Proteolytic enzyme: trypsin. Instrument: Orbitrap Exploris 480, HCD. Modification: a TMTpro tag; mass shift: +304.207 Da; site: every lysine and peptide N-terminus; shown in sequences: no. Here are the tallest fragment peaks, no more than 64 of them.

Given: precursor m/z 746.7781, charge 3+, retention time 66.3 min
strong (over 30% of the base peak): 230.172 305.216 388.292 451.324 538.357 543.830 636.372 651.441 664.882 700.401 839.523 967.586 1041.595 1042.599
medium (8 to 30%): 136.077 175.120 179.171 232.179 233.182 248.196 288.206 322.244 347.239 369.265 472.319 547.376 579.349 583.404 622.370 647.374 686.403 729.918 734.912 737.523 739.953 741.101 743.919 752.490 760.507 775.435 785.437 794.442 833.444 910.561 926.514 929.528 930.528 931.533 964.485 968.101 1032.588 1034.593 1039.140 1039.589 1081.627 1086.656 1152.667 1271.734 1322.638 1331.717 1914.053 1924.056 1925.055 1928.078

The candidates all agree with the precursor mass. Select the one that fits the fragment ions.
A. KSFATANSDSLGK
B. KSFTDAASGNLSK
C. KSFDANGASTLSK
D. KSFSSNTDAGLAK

The answer is C.

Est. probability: 99%
Fragment annotation: 305.216: whole tag, 369.265: b1^2, 451.324: y1, 538.357: y2, 543.830: b4^2, 579.349: b5^2, 636.372: b6^2, 651.441: y3, 664.882: b7^2, 700.401: b8^2, 734.912: b9-H2O^2, 737.523: b1, 741.101: prec-NH3^3, 743.919: b9^2, 752.490: y4, 785.437: b10-H2O^2, 794.442: b10^2, 839.523: y5, 910.561: y6, 967.586: y7, 1081.627: y8, 1086.656: b4, 1152.667: y9, 1271.734: b6